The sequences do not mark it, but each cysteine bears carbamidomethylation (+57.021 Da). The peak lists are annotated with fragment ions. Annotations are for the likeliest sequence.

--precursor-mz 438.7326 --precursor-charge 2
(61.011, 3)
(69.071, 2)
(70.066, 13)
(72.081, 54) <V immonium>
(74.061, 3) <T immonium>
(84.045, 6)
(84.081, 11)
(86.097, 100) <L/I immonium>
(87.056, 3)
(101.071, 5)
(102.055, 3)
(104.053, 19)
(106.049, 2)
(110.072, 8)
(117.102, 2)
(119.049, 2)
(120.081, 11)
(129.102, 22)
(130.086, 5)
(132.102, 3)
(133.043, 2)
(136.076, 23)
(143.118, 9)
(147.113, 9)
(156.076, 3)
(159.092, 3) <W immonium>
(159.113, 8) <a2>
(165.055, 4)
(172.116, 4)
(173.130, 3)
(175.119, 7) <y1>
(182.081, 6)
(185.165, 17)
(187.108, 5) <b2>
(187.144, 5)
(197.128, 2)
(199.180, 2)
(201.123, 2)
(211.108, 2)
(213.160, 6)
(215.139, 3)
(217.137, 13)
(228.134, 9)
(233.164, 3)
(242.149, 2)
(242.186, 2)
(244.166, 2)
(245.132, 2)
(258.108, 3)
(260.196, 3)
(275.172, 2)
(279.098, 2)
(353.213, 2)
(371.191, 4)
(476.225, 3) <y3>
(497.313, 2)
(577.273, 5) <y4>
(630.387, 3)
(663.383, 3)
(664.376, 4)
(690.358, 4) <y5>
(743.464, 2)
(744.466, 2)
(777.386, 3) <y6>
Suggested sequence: VSLTWDR
Chance of being right: 0.65
Next best: none
Measured neutral mass: 875.451 Da

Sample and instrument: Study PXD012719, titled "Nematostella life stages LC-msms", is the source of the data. organism=Nematostella vectensis. Enzyme used for proteolysis: trypsin. Mass spectrometer: Q Exactive. Fragmentation method: HCD.